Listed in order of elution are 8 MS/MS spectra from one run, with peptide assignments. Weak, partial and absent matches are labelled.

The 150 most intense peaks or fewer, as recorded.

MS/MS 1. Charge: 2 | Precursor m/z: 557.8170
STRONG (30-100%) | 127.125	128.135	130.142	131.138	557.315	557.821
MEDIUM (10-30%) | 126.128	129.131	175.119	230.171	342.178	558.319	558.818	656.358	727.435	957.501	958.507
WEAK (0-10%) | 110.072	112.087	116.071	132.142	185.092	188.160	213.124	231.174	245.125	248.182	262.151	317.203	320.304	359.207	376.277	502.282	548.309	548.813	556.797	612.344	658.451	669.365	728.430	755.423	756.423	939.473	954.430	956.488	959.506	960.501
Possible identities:
  (+229.16)-QSGPGVPSR selected as M+1 (0.98)
Elemental formula: C44[13C]4H81N14[15N]O15
Calculated mass: 1112.6141 Da
Backbone bonds with an ion: 6 of 8
Stretches of unproven order: Q1-S2, P4-G5
Peak assignments:
- 112.087: imm. R-NH3
- 126.128: reporter ion
- 127.125: reporter ion
- 128.135: reporter ion
- 129.131: reporter ion
- 130.142: reporter ion
- 131.138: reporter ion
- 132.142: reporter ion isotope
- 175.119: y1+
- 185.092: internal PS
- 230.171: whole tag
- 231.174: whole tag isotope
- 245.125: y2-NH3+
- 262.151: y2+
- 342.178: y3-NH3+
- 359.207: y3+
- 502.282: b3+
- 548.309: parent-H2O++
- 548.813: parent-H2O++ isotope
- 557.315: parent++
- 557.821: parent++ isotope
- 558.319: parent++ 2nd isotope
- 558.818: parent++ 3rd isotope
- 612.344: y6+
- 656.358: b5+
- 669.365: y7+
- 727.435: a6+
- 755.423: b6+
- 756.423: b6+ isotope

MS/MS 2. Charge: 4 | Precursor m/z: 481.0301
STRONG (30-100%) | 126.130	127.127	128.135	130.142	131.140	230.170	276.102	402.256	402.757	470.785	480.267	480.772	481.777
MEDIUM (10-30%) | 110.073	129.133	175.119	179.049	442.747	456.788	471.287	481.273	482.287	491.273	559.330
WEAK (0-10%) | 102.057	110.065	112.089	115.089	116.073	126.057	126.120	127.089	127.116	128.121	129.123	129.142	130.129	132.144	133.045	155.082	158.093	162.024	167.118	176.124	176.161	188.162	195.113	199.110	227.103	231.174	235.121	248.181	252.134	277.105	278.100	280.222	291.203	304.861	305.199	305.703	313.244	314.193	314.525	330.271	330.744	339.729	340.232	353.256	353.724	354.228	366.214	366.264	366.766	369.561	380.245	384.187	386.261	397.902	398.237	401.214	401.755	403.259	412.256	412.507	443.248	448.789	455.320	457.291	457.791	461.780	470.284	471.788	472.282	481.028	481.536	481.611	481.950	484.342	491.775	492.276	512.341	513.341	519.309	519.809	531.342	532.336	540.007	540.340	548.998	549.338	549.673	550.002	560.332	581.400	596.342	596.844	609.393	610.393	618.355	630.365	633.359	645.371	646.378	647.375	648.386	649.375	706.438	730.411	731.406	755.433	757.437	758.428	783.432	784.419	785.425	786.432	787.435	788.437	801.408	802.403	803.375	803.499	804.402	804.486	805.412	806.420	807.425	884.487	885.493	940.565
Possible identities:
  (+229.16)-K(+229.16)TDHPPGPK(+229.16)PC(+57.02) (0.99)
Elemental formula: C77[13C]12H144N19[15N]3O22S
Calculated mass: 1920.0860 Da
Backbone bonds with an ion: 8 of 10
Specificity: one end was not made by the enzyme
Stretches of unproven order: K1-D3
Peak assignments:
- 110.073: imm. H
- 126.120: reporter ion
- 126.130: reporter ion
- 127.127: reporter ion
- 128.121: reporter ion
- 128.135: reporter ion
- 129.133: reporter ion
- 129.142: reporter ion
- 130.129: reporter ion
- 130.142: reporter ion
- 131.140: reporter ion
- 132.144: reporter ion isotope
- 155.082: internal PG
- 167.118: internal PP-CO
- 179.049: y1+
- 195.113: internal PP
- 230.170: whole tag
- 231.174: whole tag isotope
- 235.121: internal HP
- 252.134: internal PPG
- 276.102: y2+
- 277.105: y2+ isotope
- 314.193: b4+++
- 314.525: b4+++ isotope
- 397.902: b7+++
- 398.237: b7+++ isotope
- 402.256: b3++
- 402.757: b3++ isotope
- 403.259: b3++ 2nd isotope
- 442.747: y6++
- 443.248: y6++ isotope
- 455.320: internal PK(+229.16)
- 461.780: b4-H2O++
- 470.785: b4++
- 471.287: b4++ isotope
- 471.788: b4++ 2nd isotope
- 481.028: parent++++
- 491.273: y7++
- 491.775: y7++ isotope
- 492.276: y7++ 2nd isotope
- 512.341: internal GPK(+229.16)
- 513.341: internal GPK(+229.16) isotope
- 519.309: b5++
- 519.809: b5++ isotope
- 549.338: b9+++
- 549.673: b9+++ isotope
- 550.002: b9+++ 2nd isotope
- 559.330: b6-NH3++
- 596.342: b7++
- 596.844: b7++ isotope
- 609.393: internal PGPK(+229.16)
- 610.393: internal PGPK(+229.16) isotope
- 633.359: y3+
- 730.411: y4+
- 787.435: y5+
- 788.437: y5+ isotope
- 803.499: b3+
- 884.487: y6+
- 885.493: y6+ isotope
- 940.565: b4+

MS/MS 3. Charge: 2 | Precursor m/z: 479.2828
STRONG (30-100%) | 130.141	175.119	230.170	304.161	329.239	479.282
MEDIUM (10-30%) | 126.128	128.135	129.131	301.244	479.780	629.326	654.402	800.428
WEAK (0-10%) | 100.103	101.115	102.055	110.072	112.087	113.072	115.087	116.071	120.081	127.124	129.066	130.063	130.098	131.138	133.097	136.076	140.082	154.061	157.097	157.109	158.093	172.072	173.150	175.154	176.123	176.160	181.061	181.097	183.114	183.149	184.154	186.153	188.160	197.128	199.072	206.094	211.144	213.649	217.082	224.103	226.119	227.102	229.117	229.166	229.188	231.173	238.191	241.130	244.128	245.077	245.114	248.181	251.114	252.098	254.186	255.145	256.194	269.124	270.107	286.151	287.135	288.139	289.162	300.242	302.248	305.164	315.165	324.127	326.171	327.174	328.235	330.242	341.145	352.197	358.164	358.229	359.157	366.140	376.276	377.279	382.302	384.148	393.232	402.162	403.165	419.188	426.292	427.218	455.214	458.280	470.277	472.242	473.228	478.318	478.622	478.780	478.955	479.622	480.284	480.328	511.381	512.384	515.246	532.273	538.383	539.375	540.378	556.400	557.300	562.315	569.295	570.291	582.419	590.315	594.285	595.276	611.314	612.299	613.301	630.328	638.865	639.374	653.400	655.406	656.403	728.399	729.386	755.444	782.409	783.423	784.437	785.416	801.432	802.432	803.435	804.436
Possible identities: not identified

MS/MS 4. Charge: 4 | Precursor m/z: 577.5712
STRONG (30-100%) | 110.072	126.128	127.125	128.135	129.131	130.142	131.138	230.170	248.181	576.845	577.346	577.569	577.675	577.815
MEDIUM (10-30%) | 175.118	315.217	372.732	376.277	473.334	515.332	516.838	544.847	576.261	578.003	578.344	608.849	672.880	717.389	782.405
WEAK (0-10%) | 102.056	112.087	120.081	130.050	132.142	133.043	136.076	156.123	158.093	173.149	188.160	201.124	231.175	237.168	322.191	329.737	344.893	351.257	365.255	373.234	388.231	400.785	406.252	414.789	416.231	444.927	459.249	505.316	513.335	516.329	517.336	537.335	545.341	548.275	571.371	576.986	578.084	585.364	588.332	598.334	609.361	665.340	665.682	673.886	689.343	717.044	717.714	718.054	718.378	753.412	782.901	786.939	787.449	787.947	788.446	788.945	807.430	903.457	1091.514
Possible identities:
  (+229.16)-GEC(+57.02)IISSN(+0.98)K(+229.16)DDRPK(+229.16) (0.90)
Elemental formula: C89[13C]12H170N23[15N]3O32S
Calculated mass: 2306.2509 Da
Backbone bonds with an ion: 8 of 13
Stretches of unproven order: G1-E2, C3-I4, S6-N8, K9-D10
Peak assignments:
- 102.056: imm. E
- 112.087: imm. R-NH3
- 126.128: reporter ion
- 127.125: reporter ion
- 128.135: reporter ion
- 129.131: reporter ion
- 130.142: reporter ion
- 131.138: reporter ion
- 132.142: reporter ion isotope
- 133.043: imm. C(cam)
- 230.170: whole tag
- 231.175: whole tag isotope
- 237.168: y2++
- 315.217: y3++
- 372.732: y4++
- 373.234: y4++ isotope
- 376.277: y1+
- 388.231: a2+
- 406.252: y6+++
- 416.231: b2+
- 473.334: y2+
- 548.275: a3+
- 577.569: parent++++
- 577.815: parent++++ isotope
- 689.343: b4+
- 753.412: y9++
- 782.405: b10++
- 782.901: b10++ isotope
- 1091.514: b8+

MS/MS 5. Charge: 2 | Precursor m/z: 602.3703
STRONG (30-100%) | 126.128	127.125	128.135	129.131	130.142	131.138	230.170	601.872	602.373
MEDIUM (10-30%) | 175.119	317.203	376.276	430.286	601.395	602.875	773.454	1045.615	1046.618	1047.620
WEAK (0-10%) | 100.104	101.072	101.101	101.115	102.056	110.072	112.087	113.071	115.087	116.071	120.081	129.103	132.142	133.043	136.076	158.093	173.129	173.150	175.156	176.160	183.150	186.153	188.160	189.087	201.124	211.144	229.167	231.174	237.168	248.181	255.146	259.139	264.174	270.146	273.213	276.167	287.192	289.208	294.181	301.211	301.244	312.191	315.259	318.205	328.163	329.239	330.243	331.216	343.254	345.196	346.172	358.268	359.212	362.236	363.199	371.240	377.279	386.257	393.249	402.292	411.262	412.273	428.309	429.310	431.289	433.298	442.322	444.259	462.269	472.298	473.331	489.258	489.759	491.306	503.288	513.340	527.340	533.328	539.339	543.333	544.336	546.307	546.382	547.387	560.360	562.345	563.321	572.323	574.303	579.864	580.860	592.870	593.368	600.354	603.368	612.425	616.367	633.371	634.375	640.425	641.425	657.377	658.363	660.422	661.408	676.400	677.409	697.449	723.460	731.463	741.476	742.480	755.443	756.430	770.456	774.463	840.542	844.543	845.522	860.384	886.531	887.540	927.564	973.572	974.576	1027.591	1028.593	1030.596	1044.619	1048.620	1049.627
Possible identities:
  (+229.16)-ELANLGK(+229.16) selected as M+1 (0.70)
  (+229.16)-ELAN(+0.98)LGK(+229.16) (0.10)
Either deamidation, or the instrument picked a heavier isotope.
Peak assignments, taking the likeliest candidate:
- 102.056: imm. E
- 126.128: reporter ion
- 127.125: reporter ion
- 128.135: reporter ion
- 129.131: reporter ion
- 130.142: reporter ion
- 131.138: reporter ion
- 132.142: reporter ion isotope
- 230.170: whole tag
- 231.174: whole tag isotope
- 331.216: a1+
- 358.268: y1-H2O+
- 359.212: b1+
- 376.276: y1+
- 377.279: y1+ isotope
- 433.298: y2+
- 472.298: b2+
- 543.333: b3+
- 544.336: b3+ isotope
- 546.382: y3+
- 547.387: y3+ isotope
- 592.870: parent-H2O++
- 593.368: parent-H2O++ isotope
- 657.377: b4+
- 660.422: y4+
- 731.463: y5+
- 770.456: b5+
- 844.543: y6+

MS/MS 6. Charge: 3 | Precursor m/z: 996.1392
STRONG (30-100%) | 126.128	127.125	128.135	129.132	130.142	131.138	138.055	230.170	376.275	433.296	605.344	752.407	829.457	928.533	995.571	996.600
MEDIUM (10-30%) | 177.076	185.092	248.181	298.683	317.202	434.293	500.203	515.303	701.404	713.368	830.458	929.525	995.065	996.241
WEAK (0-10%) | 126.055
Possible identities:
  (+229.16)-SPTVSQVPSAEDPSESDC(+57.02)MFGN(+0.98)GK(+229.16) selected as M+1 (0.90)
Elemental formula: C119[13C]8H199N29[15N]2O47S2
Calculated mass: 2984.3785 Da
Backbone bonds with an ion: 9 of 23
Stretches of unproven order: P2-T3, V4-S5, P8-M19, G21-N22
Peak assignments:
- 126.128: reporter ion
- 127.125: reporter ion
- 128.135: reporter ion
- 129.132: reporter ion
- 130.142: reporter ion
- 131.138: reporter ion
- 185.092: internal PS
- 230.170: whole tag
- 317.202: b1+
- 376.275: y1+
- 433.296: y2+
- 515.303: b3+
- 605.344: y4+
- 701.404: b5+
- 752.407: y5+
- 829.457: b6+
- 830.458: b6+ isotope
- 928.533: b7+

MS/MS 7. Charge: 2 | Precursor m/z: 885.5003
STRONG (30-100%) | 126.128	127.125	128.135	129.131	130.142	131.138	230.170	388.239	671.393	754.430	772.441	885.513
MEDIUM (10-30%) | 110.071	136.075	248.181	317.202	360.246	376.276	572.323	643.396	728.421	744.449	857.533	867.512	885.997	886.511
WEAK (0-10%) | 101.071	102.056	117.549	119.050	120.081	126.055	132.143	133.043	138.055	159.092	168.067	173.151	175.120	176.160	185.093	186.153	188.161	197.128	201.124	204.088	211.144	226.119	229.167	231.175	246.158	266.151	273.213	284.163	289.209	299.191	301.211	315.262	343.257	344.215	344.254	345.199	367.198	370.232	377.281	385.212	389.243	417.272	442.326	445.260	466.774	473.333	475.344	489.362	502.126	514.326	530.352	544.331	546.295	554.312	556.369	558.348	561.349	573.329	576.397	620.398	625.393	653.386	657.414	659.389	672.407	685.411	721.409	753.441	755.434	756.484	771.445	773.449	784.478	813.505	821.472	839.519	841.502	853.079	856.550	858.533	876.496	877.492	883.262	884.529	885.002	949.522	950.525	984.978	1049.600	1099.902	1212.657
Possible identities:
  (+229.16)-NTVYLQ(+0.98)MNSLK(+229.16) (0.35)
Peak assignments:
- 126.128: reporter ion
- 127.125: reporter ion
- 128.135: reporter ion
- 129.131: reporter ion
- 130.142: reporter ion
- 131.138: reporter ion
- 132.143: reporter ion isotope
- 136.075: imm. Y
- 230.170: whole tag
- 231.175: whole tag isotope
- 344.215: b1+
- 376.276: y1+
- 377.281: y1+ isotope
- 417.272: a2+
- 445.260: b2+
- 489.362: y2+
- 544.331: b3+
- 576.397: y3+
- 821.472: y5+
- 876.496: parent-H2O++
- 949.522: b6+
- 950.525: b6+ isotope

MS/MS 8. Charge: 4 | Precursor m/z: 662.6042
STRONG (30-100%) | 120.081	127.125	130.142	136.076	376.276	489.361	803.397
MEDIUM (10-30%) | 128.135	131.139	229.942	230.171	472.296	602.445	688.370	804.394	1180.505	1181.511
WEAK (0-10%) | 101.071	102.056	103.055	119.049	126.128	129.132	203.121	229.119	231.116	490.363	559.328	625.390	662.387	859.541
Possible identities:
  (+229.16)-ELSEDFDDYVM(+15.99)VVEQIIK(+229.16) selected as M+1 (0.90)
Elemental formula: C113[13C]8H190N22[15N]2O39S
Calculated mass: 2645.3552 Da
Backbone bonds with an ion: 8 of 17
Stretches of unproven order: E1-L2, F6-V13, E14-Q15
Peak assignments:
- 101.071: imm. Q
- 102.056: imm. E
- 120.081: imm. F
- 126.128: reporter ion
- 127.125: reporter ion
- 128.135: reporter ion
- 129.132: reporter ion
- 130.142: reporter ion
- 131.139: reporter ion
- 136.076: imm. Y
- 229.119: internal VE
- 230.171: whole tag
- 376.276: y1+
- 472.296: b2+
- 489.361: y2+
- 490.363: y2+ isotope
- 559.328: b3+
- 602.445: y3+
- 688.370: b4+
- 803.397: b5+
- 804.394: b5+ isotope
- 859.541: y5+

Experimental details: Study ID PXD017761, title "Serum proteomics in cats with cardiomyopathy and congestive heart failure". The biological source of the sample is Felis catus. The study looks for serum protein biomarkers of feline primary cardiomyopathy with congestive heart failure. Serum from cats with cardiomyopathy and congestive heart failure, cats with asymptomatic cardiomyopathy and healthy cats was compared by TMT-based quantitative proteomics. Each run is a TMT sixplex pool of five samples plus a pooled internal standard. Sample details: material: serum. Protein digestion was performed with trypsin. Tandem mass spectra were obtained on Q Exactive.